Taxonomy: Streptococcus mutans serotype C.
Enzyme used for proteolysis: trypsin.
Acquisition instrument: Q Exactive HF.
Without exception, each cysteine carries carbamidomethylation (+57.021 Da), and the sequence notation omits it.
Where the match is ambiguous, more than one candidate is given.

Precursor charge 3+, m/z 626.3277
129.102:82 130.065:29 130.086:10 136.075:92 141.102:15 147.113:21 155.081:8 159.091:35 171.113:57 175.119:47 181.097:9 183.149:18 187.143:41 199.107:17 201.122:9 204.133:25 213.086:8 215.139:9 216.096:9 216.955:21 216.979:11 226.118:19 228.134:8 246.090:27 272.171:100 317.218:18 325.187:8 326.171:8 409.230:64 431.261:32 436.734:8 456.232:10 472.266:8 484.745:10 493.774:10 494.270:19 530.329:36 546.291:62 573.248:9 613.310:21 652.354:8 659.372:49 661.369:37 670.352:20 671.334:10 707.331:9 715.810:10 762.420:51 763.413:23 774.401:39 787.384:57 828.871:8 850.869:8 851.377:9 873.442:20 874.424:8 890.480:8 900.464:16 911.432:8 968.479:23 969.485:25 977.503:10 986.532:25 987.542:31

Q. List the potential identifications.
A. TLKEAEDLSQTMVNLGK, probability 99%

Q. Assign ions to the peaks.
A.
- y1, 147.113
- y2, 204.133
- y3, 317.218
- y4, 431.261
- y5, 530.329
- y6, 661.369
- y7, 762.420
- y8, 890.480
- y9, 977.503
- b2, 215.139
- b7, 787.384
- b8, 900.464
- y1-H2O, 129.102
- y1-NH3, 130.086
- y8-NH3, 873.442
- y8-H2O 2+, 436.734
- b9-H2O, 969.485
- a2, 187.143

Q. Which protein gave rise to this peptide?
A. Pyrimidine-nucleoside phosphorylase (IGS65_002650, A0AAX1K3S3), residues 210 to 226.

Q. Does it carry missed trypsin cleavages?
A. 1 found, after K3.